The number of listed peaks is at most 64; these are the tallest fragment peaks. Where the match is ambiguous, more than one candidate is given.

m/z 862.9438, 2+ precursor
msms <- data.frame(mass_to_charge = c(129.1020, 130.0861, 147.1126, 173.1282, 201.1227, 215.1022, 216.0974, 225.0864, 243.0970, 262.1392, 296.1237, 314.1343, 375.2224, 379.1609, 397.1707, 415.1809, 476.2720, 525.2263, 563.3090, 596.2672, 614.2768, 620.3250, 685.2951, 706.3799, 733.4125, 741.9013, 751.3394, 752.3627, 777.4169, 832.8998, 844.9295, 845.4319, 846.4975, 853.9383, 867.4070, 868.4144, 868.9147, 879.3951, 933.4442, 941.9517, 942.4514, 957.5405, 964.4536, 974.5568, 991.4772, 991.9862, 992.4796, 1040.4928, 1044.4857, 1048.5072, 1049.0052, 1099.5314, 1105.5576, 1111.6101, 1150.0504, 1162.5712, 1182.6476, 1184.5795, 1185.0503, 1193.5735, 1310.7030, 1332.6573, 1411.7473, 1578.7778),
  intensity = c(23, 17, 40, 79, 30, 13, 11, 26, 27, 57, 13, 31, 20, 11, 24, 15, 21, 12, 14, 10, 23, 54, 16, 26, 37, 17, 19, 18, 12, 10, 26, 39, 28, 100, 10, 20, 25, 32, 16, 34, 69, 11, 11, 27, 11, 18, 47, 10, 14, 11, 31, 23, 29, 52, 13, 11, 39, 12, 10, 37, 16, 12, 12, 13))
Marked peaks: y1-H2O 129.1020 | y1-NH3 130.0861 | y1 147.1126 | a2 215.1022 | b2-H2O 225.0864 | b2 243.0970 | y2 262.1392 | b3-H2O 296.1237 | b3 314.1343 | y3 375.2224 | b4-H2O 397.1707 | b4 415.1809 | y4 476.2720 | b5-H2O 525.2263 | y5 563.3090 | b6-H2O 596.2672 | b6 614.2768 | y6 620.3250 | y13 2+ 706.3799 | y7 733.4125 | y14 2+ 741.9013 | b7 751.3394 | y15 2+ 777.4169 | y8 846.4975 | parent-H2O 2+ 853.9383 | b8 879.3951 | y9 974.5568 | b9 992.4796 | b10 1105.5576 | y10 1111.6101 | b11 1162.5712 | y11 1182.6476 | y12 1310.7030 | b13-H2O 1332.6573 | y13 1411.7473 | b15 1578.7778
Putative peptide: [Acetyl]-EAATQAHQILGSTIDK, probability 45%
Precursor neutral mass: 1723.873 Da

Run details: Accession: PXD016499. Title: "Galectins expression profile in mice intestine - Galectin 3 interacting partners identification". Taxonomy: Mus musculus. Recorded for this sample: strain: C57BL/6; material: jejunum enterocytes. Proteins were digested with trypsin. Fragmentation by HCD.